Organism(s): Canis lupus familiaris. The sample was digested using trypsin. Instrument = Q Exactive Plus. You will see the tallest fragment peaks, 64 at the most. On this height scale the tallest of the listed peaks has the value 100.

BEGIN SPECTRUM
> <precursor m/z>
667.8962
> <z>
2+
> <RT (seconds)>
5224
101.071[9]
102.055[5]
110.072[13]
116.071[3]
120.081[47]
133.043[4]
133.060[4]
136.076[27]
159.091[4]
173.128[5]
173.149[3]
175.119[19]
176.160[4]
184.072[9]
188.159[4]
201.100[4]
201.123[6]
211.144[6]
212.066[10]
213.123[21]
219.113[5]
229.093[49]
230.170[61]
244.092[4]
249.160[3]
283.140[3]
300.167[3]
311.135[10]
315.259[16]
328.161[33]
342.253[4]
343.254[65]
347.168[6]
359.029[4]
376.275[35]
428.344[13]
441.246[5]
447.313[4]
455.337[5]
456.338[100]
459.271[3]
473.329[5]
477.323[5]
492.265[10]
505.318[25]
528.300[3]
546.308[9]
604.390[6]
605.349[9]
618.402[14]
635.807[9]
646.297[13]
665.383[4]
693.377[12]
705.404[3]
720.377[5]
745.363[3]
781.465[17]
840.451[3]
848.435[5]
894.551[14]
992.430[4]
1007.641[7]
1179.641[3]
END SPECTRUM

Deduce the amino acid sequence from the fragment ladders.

The 2+ precursor at m/z 667.8962 corresponds to a neutral mass of 1333.778 Da.

Stepping through the y ions from the C-terminus, beginning from water plus a proton (19.018):
y1 376.275: +357.257 = K(+229.16)
y2 505.318: +129.043 = E
y3 618.402: +113.084 = L/I
y4 781.465: +163.063 = Y
y5 894.551: +113.086 = L/I
y6 1007.641: +113.090 = L/I
Beyond the last y ion, up to the whole peptide (MH+): 327.14 = a gap, left open

Reading from the N-terminal end, the b series starts at a proton (1.007):
b2 229.093: +228.086 = a gap (could be M + P, or N + N, in either order)
b3 328.161: +99.068 = V
b4 441.246: +113.085 = L/I

Sequence with mass gaps: [gap 228.086]VLLYLEK(tmt). Each L may be isoleucine.

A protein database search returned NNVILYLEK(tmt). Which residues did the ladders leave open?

228.086 Da is NN, whose residues add up to 228.086.
Its calculated mass is 1333.781 Da, and the precursor gives 1333.778.

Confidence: 99%
Fragment matches:
ion	m/z
Imm-E	102.055
Imm-Y	136.076
a2	201.100
b2-NH3	212.066
b2	229.093
intact tag	230.170
a3	300.167
b3-NH3	311.135
b3	328.161
y1	376.275
b4	441.246
y2	505.318
y3	618.402
y4	781.465
y5	894.551
y6	1007.641